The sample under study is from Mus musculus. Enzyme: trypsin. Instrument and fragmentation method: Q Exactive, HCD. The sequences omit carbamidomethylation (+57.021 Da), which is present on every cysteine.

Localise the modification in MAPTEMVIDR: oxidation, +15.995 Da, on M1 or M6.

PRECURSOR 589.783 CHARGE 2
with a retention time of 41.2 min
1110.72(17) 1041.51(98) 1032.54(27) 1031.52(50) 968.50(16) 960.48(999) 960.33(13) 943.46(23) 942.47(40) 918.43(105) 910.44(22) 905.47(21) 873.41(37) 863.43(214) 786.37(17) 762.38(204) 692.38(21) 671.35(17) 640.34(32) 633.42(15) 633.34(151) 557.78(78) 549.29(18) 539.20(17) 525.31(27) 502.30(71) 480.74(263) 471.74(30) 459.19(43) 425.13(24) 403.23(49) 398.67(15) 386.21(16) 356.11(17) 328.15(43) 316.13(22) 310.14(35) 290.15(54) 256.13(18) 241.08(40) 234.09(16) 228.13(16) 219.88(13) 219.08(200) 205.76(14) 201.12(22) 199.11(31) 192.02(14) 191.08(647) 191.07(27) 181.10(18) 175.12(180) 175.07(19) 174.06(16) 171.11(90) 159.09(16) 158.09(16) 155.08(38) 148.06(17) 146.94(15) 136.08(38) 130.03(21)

On the basis of y8²⁺ at 480.74, y7 at 863.43 and y8 at 960.48, the site that fits is M1, not M6. The site is M1, that is, M[+15.9949]APTEMVIDR.

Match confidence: confident
Peak assignments: b2-CH4SO 155.08; y1-NH3 158.09; internal-PT-CO 171.11; y1 175.12; internal-PT-H2O 181.10; a2 191.08; internal-PT 199.11; b2 219.08; y2 290.15; internal-PTE-H2O 310.14; b3 316.13; internal-PTE 328.15; y3 403.23; internal-PTEM 459.19; y8-H2O²⁺ 471.74; y8²⁺ 480.74; y4 502.30; parent-CH4SO²⁺ 557.78; y5 633.34; internal-PTEMVI 671.35; y6 762.38; y7 863.43; y8-H2O 942.47; y8 960.48; y9 1031.52